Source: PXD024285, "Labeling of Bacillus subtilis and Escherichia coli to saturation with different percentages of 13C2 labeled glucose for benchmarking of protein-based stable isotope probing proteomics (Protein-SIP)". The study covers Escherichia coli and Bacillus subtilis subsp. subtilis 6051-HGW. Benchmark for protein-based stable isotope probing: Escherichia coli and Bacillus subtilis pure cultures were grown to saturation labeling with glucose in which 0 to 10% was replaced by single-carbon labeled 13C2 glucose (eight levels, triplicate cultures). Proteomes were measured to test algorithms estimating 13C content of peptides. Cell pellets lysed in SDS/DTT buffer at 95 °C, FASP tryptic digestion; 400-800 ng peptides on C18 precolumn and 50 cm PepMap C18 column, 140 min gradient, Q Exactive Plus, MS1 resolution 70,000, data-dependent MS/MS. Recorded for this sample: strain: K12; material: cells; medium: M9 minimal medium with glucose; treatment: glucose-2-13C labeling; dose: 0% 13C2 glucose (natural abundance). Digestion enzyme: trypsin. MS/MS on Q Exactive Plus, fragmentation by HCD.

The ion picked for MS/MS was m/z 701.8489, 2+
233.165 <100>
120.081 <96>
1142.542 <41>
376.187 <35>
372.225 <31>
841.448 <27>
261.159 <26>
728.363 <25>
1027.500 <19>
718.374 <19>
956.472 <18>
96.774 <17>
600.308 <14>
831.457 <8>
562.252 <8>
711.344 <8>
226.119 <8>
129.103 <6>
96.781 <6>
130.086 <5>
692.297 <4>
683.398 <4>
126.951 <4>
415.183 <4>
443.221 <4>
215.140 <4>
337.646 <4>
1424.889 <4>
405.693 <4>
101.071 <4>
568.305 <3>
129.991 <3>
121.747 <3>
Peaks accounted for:
372.225 y3 +PQK
600.308 y5 +NN
728.363 y6 +Q
841.448 y7 +I
956.472 y8 +D
1027.500 y9 +A
1142.542 y10 +D
261.159 b2 +FL
376.187 b3 +D
562.252 b5 +AD
129.103 y1-H2O
130.086 y1-NH3
711.344 y6-NH3
233.165 a2
226.119 int(PQ)
415.183 int(LDAD)
101.071 imm Q
120.081 imm F
Best match: FLDADIQNNPQK, probability 0.99
Modified residues: none
Chemical formula: C61H95N17O21
Calculated monoisotopic mass: 1401.6888 Da
Precursor error: -4.0 ppm
Cleavages seen: 7 of 11
From protein: Antitoxin PrlF (prlF, P15373)
Protein positions: 72-83
Neutral mass: 1401.683 Da